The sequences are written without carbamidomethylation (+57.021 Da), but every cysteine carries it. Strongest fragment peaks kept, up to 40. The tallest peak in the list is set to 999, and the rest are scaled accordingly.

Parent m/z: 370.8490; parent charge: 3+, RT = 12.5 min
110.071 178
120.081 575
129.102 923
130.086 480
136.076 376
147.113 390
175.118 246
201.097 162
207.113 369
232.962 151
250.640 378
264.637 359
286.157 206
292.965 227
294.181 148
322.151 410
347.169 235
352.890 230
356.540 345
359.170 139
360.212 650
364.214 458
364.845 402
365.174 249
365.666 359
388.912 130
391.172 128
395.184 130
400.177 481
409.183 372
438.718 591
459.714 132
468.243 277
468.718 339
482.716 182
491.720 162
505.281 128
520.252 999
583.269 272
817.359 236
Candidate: AYRHDSSFK (0.99)
Elemental formula: C49H71N15O15
Theoretical neutral mass: 1109.5254 Da
Mass error: -0.2 ppm
Backbone bonds with an ion: 7 of 8
Neutral mass: 1109.525 Da
Order taken from the database: R3-H4
Identified fragments:
y8(2+)	520.25
y1-18	129.10
y7(2+)	438.72
imm F	120.08
b7-18(2+)	400.18
y1-17	130.09
b5(2+)	322.15
p-18(3+)	364.85
y1	147.11
imm Y	136.08
b7(2+)	409.18
a2	207.11
b4(2+)	264.64
b6(2+)	365.67
y4	468.24
y5	583.27
p-17(3+)	365.17
b7	817.36
y8(3+)	347.17
b8(2+)	482.72
imm H	110.07
y2	294.18

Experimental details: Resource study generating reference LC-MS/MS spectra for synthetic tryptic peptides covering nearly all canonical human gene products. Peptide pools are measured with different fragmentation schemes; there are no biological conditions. Experimental condition: run type: standard. Fragmentation | HCD. Material: synthetic peptides.